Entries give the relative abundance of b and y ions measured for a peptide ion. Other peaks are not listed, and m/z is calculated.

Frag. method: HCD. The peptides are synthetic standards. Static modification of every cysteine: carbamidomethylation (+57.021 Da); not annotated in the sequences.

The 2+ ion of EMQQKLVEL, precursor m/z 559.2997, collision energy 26
132.102 81 y1
261.090 17 b2
261.145 48 y2
360.213 14 y3
379.697 7 b6²⁺
389.149 10 b3
429.258 14 y7²⁺
493.752 21 b8²⁺
494.778 7 y8²⁺
517.208 5 b4
601.392 31 y5
645.302 12 b5
729.451 36 y6
758.387 50 b6
857.455 100 b7
986.498 36 b8

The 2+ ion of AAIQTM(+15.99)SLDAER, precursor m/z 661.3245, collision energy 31
143.081 12 b2
175.119 31 y1
256.166 27 b3
304.162 6 y2
375.199 27 y3
384.224 8 b4
419.192 2 y7²⁺
469.716 10 y8²⁺
485.272 5 b5
490.226 34 y4
533.745 19 y9²⁺
590.287 14 y10²⁺
603.310 17 y5
632.307 2 b6
690.342 50 y6
837.377 37 y7
938.425 100 y8
1066.483 49 y9
1179.567 6 y10

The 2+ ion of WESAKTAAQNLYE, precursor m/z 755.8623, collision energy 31
148.060 23 y1
311.124 100 y2
316.129 45 b2
403.161 8 b3
474.198 5 b4
487.241 10 b9²⁺
538.251 3 y4
544.262 37 b10²⁺
600.804 15 b11²⁺
602.293 6 b5
703.341 6 b6
774.378 10 b7
845.415 11 b8
973.474 20 b9
1087.517 25 b10
1195.595 9 y11
1200.601 17 b11

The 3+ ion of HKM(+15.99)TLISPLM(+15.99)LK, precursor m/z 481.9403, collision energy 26
147.113 4 y1
257.626 2 b4²⁺
260.197 2 y2
266.161 3 b2
309.188 42 y5²⁺
314.168 29 b5²⁺
352.704 30 y6²⁺
370.710 19 b6²⁺
407.232 7 y3
409.246 2 y7²⁺
413.197 4 b3
414.226 10 b7²⁺
462.752 2 b8²⁺
514.244 6 b4
519.294 3 b9²⁺
520.316 12 y4
592.812 2 b10²⁺
617.369 88 y5
627.328 26 b5
649.354 1 b11²⁺
704.401 100 y6
740.412 10 b6
817.485 37 y7
827.444 5 b7

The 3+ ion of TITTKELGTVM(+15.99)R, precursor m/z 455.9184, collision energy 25
215.139 14 b2
322.154 1 y2
421.223 3 y3
475.260 12 y8²⁺
522.270 3 y4
525.784 7 y9²⁺
576.308 100 y10²⁺
579.292 13 y5
632.850 4 y11²⁺
674.372 2 b6
692.376 7 y6
821.419 8 y7
949.514 2 y8

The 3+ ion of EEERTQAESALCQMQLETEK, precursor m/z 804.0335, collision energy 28
147.113 18 y1
377.203 45 y3
506.246 27 y4
530.731 18 b9²⁺
566.249 27 b10²⁺
583.763 27 y9²⁺
619.330 27 y5
747.388 55 y6
844.380 27 b7
878.429 55 y7
973.422 27 b8
1006.487 55 y8
1131.491 73 b10
1132.494 45 b19²⁺
1166.518 100 y9
1244.575 36 b11
1279.602 18 y10

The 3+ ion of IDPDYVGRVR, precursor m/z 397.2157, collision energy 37
175.119 25 y1
229.118 12 b2
244.159 5 y4²⁺
274.187 7 y2
293.693 8 y5²⁺
375.224 100 y6²⁺
432.738 39 y7²⁺
481.264 56 y8²⁺
487.310 15 y4
586.378 9 y5
749.442 8 y6
864.469 6 y7

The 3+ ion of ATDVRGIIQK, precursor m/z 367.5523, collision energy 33
147.113 100 y1
173.092 35 b2
275.171 30 y2
357.735 4 y6²⁺
388.255 15 y3
407.269 100 y7²⁺
464.782 43 y8²⁺
515.306 28 y9²⁺
558.361 10 y5
600.310 2 b6
713.394 6 b7
714.462 5 y6
813.531 2 y7
826.478 2 b8
928.557 4 y8

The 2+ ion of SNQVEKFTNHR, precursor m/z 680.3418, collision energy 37
175.119 78 y1
202.082 52 b2
312.178 18 y2
330.141 63 b3
401.720 7 y6²⁺
426.221 16 y3
429.209 7 b4
527.268 45 y4
674.337 81 y5
802.432 59 y6
931.474 100 y7
1030.543 55 y8
1158.601 14 y9

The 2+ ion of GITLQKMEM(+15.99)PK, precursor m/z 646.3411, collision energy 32
147.113 100 y1
171.113 51 b2
244.166 76 y2
272.160 99 b3
385.245 16 b4
391.201 21 y3
454.222 12 y7²⁺
510.764 21 y8²⁺
513.303 6 b5
520.244 17 y4
561.288 69 y9²⁺
617.830 6 y10²⁺
641.398 31 b6
651.284 51 y5
772.439 7 b7
779.379 65 y6
901.481 12 b8
907.438 45 y7
1020.522 23 y8
1048.517 9 b9
1121.569 21 y9
1145.569 11 b10